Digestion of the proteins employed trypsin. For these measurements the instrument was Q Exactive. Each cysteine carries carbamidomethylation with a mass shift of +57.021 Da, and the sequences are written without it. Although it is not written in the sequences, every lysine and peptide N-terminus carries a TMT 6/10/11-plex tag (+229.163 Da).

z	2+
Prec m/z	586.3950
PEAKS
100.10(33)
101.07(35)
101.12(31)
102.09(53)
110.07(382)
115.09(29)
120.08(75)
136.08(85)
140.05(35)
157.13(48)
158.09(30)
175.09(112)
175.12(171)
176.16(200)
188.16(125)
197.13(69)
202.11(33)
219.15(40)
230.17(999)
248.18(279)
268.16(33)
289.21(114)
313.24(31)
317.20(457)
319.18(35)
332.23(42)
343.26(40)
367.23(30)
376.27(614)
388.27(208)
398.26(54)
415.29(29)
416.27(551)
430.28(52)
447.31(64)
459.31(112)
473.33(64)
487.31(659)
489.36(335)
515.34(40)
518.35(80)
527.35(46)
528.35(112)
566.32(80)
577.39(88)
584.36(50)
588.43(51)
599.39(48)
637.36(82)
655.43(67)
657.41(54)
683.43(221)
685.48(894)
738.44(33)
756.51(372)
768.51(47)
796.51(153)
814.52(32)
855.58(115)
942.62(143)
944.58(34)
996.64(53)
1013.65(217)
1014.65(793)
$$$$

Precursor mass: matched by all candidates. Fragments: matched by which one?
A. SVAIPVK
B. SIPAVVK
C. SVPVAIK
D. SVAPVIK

Option D.

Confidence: 0.99
Interpreted peaks:
internal-PV: 197.13
intact tag: 230.17
internal-VAP: 268.16
a1: 289.21
b1: 317.20
y1: 376.27
a2: 388.27
b2-H2O: 398.26
b2: 416.27
a3: 459.31
b3: 487.31
y2: 489.36
p-H2O²⁺: 577.39
b4: 584.36
y3: 588.43
a5: 655.43
b5: 683.43
y4: 685.48
y5: 756.51
a6: 768.51
b6: 796.51
y6: 855.58